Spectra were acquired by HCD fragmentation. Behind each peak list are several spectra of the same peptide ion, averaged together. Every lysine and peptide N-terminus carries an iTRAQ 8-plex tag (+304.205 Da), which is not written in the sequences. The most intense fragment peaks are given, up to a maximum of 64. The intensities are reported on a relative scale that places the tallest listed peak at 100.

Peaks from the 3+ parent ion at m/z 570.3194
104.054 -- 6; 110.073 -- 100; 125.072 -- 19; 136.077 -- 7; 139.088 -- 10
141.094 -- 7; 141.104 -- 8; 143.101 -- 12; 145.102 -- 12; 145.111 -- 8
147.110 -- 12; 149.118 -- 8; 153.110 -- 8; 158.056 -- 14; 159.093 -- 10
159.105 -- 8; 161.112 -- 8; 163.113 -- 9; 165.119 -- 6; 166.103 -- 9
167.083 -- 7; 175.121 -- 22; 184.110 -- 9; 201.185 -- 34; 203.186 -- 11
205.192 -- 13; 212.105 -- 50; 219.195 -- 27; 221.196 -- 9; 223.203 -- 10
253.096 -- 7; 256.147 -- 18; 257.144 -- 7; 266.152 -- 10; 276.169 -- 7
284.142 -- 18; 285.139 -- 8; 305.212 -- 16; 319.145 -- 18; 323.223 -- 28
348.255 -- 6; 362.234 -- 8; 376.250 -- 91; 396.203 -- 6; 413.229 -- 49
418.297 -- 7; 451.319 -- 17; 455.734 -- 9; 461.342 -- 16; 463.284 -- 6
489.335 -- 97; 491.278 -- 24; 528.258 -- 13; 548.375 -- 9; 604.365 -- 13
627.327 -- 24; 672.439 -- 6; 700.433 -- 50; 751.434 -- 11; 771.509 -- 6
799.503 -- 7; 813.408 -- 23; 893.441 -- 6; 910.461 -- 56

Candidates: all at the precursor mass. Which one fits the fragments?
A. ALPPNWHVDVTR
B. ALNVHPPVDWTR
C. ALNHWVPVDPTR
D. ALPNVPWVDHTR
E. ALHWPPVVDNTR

The answer is D. Matching b and y ions: 4 for A, 4 for B, 4 for C, 12 for D and 4 for E.

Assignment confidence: very strong, 99%
Assigned peaks: 110.073: immonium H, 159.093: immonium W, 175.121: y1, 184.110: PN-CO internal, 212.105: PN internal, 253.096: DH internal, 256.147: PW-CO internal, 276.169: y2, 284.142: PW internal, 305.212: tag ion, 348.255: a1, 376.250: b1, 396.203: y3-NH3, 413.229: y3, 455.734: y7++, 461.342: a2, 489.335: b2, 528.258: y4, 627.327: y5, 672.439: a4, 700.433: b4, 771.509: a5, 799.503: b5, 813.408: y6, 893.441: y7-NH3, 910.461: y7